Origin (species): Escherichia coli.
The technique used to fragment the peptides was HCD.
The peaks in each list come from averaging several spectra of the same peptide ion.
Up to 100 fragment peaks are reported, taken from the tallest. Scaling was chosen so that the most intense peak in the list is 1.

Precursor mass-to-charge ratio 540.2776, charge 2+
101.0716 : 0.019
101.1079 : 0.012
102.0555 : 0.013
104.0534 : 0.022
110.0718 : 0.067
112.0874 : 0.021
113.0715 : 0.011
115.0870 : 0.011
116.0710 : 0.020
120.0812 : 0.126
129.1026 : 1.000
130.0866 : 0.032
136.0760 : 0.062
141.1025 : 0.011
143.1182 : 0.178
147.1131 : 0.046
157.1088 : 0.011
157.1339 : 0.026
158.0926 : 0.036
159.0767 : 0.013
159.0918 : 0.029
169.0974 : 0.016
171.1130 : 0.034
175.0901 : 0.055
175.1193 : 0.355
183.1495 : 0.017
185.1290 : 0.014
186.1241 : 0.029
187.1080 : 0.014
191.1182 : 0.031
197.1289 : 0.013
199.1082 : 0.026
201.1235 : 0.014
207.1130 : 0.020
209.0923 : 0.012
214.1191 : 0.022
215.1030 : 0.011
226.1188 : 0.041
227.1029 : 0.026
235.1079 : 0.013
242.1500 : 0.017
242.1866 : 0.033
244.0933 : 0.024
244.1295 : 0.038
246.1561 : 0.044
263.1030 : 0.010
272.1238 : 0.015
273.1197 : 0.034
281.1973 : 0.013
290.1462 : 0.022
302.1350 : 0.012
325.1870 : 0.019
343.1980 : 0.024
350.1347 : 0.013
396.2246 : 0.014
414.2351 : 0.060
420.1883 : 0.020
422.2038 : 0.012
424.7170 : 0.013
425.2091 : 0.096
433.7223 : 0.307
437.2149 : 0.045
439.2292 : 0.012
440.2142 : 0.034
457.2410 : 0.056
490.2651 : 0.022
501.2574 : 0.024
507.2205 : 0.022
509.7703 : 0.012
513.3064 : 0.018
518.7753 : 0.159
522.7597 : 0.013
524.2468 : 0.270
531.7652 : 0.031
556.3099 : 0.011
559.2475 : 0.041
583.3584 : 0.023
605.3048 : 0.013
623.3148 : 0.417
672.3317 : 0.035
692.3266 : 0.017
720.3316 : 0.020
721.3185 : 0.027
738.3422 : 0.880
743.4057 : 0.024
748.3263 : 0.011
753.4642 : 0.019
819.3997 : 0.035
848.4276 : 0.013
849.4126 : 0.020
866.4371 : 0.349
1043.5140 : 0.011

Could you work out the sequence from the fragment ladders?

The precursor at m/z 540.2776 with charge 2+ has a neutral mass of 1078.541 Da.

From the C-terminus, the y series, with water plus one proton (19.018) as its origin:
y1 175.1193: +156.1015 = R
y2 290.1462: +115.0269 = D
y3 437.2149: +147.0687 = F
y4 524.2468: +87.0319 = S
y5 623.3148: +99.0680 = V
y6 738.3422: +115.0274 = D
y7 866.4371: +128.0949 = K
What remains between the final y ion and the whole peptide (MH+)? 213.11 = a gap that may be G + R, or N + V (this step gives no order)

b series read N-terminus first; origin at a proton (1.007):
b2 214.1191: +213.1118 = a gap that may be G + R, or N + V (this step gives no order)
b4 457.2410: +243.1219 = a gap that may be D + K, or R + S (this step gives no order)
b5 556.3099: +99.0689 = V

These steps get as far as [213.1118 Da]KDVSFDR, leaving the gaps open.

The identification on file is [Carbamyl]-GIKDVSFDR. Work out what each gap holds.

213.1118 Da is [Carbamyl]-GI, whose residues add up to 213.111.
Its calculated mass is 1078.541 Da, and the precursor gives 1078.541.

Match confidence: 0.99
Fragment matches: {"y1": 175.1193, "y2": 290.1462, "y3": 437.2149, "y4": 524.2468, "y5": 623.3148, "y6": 738.3422, "y7": 866.4371, "y7 2+": 433.7223, "y8 2+": 490.2651, "b2": 214.1191, "b4": 457.2410, "b5": 556.3099, "y1-H2O": 157.1088, "y1-NH3": 158.0926, "y2-NH3": 273.1197, "y3-NH3": 420.1883, "y4-NH3": 507.2205, "y5-H2O": 605.3048, "y6-H2O": 720.3316, "y6-NH3": 721.3185, "y7-H2O": 848.4276, "y7-NH3": 849.4126, "y7-H2O 2+": 424.7170, "y7-NH3 2+": 425.2091, "b3-NH3": 325.1870, "b4-H2O": 439.2292, "b4-NH3": 440.2142, "a2": 186.1241, "precursor-NH3 2+": 531.7652, "int(VS-H2O)": 169.0974, "int(VS)": 187.1080, "int(SF-CO)": 207.1130, "int(DV)": 215.1030, "int(SF)": 235.1079, "int(IK)": 242.1866, "int(KD)": 244.1295, "int(FD)": 263.1030, "int(DVS)": 302.1350, "int(KDV)": 343.1980, "int(SFD)": 350.1347, "Imm-K": 101.1079, "Imm-R-NH3": 112.0874, "Imm-F": 120.0812}